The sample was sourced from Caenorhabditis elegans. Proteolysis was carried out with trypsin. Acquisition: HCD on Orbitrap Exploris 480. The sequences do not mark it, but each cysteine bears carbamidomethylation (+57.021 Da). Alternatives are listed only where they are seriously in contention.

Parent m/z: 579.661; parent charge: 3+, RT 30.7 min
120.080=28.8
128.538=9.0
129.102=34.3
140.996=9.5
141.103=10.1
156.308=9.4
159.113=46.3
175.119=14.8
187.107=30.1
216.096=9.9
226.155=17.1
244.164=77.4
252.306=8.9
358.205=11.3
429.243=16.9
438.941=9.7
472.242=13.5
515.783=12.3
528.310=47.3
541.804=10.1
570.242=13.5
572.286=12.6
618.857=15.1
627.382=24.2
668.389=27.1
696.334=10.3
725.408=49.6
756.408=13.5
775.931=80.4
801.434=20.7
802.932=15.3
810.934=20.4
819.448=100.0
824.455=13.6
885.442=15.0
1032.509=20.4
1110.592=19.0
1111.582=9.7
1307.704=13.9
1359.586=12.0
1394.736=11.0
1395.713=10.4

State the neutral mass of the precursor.
That works out to 1735.961 Da: (m/z − 1.00728) × 3.

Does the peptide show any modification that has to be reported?
No, nothing to report.

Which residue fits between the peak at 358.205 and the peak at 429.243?
That is a gap of 71.038, so it matches alanine (A) (residue mass 71.037).

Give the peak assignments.
y1-H2O 129.102 | a2 159.113 | b2 187.107 | int(TN) 216.096 | y2-H2O 226.155 | y2 244.164 | y3 358.205 | y4 429.243 | y5 528.310 | y11++ 618.857 | y6 627.382 | y12++ 668.389 | y13++ 725.408 | y7 756.408 | y14++ 775.931 | y15-NH3++ 810.934 | y15++ 819.448 | b10 1110.592

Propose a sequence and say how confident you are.
VSTNVRPLNEVVANPK
Assignment confidence: 0.99

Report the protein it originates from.
U6 snRNA-specific terminal uridylyltransferase (usip-1, Q23652), residues 198 to 213.

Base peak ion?
m/z 819.448 is identified as y15++, representing the last 15 residues (STNVRPLNEVVANPK), charge 2+.